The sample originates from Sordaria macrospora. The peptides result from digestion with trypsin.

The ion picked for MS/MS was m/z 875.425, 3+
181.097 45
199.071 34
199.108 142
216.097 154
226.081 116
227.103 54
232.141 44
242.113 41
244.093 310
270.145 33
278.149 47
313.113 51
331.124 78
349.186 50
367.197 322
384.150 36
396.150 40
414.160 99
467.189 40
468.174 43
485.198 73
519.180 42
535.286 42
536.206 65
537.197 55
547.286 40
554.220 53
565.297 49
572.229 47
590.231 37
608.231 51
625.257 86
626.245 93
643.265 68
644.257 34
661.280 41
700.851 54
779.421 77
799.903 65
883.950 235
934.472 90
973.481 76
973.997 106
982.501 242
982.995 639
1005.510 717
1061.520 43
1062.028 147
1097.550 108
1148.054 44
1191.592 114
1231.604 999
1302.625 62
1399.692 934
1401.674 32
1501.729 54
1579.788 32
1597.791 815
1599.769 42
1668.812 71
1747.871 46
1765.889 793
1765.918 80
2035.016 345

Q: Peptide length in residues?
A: Its length is 26 residues.

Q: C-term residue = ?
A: It is arginine (R).

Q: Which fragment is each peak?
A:
232.141 → y2
779.421 → y7
1005.510 → y9
1231.604 → y11
1302.625 → y12
1399.692 → y13
1597.791 → y15
1668.812 → y16
1765.889 → y17
982.501 → y19++
2035.016 → y20
1061.520 → y21++
244.093 → b2
331.124 → b3
590.231 → b6
661.280 → b7
1579.788 → y15-H2O
1747.871 → y17-H2O
973.481 → y19-H2O++
973.997 → y19-NH3++
226.081 → b2-H2O
313.113 → b3-H2O
414.160 → b4-H2O
485.198 → b5-H2O
572.229 → b6-H2O
643.265 → b7-H2O
644.257 → b7-NH3
216.097 → a2
181.097 → internal-PT-H2O
199.108 → internal-PT
227.103 → internal-PE
270.145 → internal-APT
367.197 → internal-APTP
535.286 → internal-PAPTPA
565.297 → internal-PTPAPT

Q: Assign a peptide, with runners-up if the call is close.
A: NESTASAPTPAPTPAPEPENTGFKGR [99%]

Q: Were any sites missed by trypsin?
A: Yes, 1; the enzyme did not cut after K24.

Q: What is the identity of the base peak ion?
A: Ion: y11. m/z: 1231.604. Corresponds to the last 11 residues (PEPENTGFKGR), charge 1+.